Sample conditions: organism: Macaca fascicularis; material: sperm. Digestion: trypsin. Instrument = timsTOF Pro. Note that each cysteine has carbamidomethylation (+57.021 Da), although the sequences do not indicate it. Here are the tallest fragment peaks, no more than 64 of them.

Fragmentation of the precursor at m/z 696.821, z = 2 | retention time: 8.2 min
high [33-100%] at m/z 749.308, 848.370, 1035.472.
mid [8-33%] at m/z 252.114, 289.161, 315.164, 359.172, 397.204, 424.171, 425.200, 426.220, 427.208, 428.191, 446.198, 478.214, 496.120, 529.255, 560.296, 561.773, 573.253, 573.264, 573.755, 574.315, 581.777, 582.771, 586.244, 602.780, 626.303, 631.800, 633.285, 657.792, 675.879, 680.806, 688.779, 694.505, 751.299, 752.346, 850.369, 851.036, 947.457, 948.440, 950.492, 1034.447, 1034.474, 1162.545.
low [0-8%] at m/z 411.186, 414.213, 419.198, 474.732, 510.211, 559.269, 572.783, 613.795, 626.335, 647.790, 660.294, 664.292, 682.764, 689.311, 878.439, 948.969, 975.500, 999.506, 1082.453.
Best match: MVQSVVYCHGGR
Reliability: very high, 99%
Alternative assignments: -
Formula: C58H93N19O17S2
Theoretical neutral mass: 1391.6438 Da
Matched intensity: 46%
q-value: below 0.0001
Neutral mass: 1391.627 Da
Residues whose order the peaks leave open: M1-V2, G10-R12
Marked peaks:
* 289.161 = y3
* 426.220 = y4
* 586.244 = y5
* 749.308 = y6
* 848.370 = y7
* 947.457 = y8
* 1034.474 = y9
* 1162.545 = y10
* 581.777 = y10 2+
* 359.172 = b3
* 446.198 = b4
* 573.264 = y10-NH3 2+
* 428.191 = b4-H2O
* 626.335 = b6-H2O
* 315.164 = int VQS
* 1035.472 = y9 isotope